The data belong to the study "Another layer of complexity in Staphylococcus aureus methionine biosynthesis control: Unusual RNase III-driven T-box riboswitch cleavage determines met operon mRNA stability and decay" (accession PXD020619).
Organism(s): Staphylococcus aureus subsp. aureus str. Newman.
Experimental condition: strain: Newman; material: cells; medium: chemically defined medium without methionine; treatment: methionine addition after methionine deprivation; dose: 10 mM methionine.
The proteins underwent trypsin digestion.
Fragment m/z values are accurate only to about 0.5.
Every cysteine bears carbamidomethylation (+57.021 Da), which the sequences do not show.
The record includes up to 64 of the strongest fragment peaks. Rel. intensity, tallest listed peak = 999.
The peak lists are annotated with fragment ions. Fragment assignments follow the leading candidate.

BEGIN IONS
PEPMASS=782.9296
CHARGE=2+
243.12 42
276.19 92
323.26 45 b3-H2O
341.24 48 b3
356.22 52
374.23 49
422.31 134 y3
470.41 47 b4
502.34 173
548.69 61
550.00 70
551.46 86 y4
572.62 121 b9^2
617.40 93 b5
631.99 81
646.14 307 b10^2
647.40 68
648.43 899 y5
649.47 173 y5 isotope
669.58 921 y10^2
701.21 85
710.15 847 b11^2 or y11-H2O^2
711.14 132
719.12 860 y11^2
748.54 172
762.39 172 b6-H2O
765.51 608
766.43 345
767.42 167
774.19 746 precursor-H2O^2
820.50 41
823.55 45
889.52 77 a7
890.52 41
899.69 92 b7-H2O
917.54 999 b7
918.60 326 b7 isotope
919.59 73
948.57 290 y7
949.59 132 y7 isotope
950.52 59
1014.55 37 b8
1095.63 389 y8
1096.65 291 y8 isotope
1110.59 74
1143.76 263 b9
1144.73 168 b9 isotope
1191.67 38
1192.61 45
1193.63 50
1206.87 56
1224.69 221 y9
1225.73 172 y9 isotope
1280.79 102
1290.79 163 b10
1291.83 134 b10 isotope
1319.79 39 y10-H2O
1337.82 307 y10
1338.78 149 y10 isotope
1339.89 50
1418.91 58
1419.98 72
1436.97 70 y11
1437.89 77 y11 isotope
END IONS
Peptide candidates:
1. KVLEFYHPEFKK - 0.99
Chemical formula: C77H113N17O18
Calculated monoisotopic mass: 1563.8449 Da
Intensity explained: 77%
Bonds covered: 9 of 11
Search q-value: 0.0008
From protein: UPF0473 protein NWMN_1516 (NWMN_1516, A6QHF6)
Neutral mass: 1563.845 Da
Order taken from the database: Y6-H7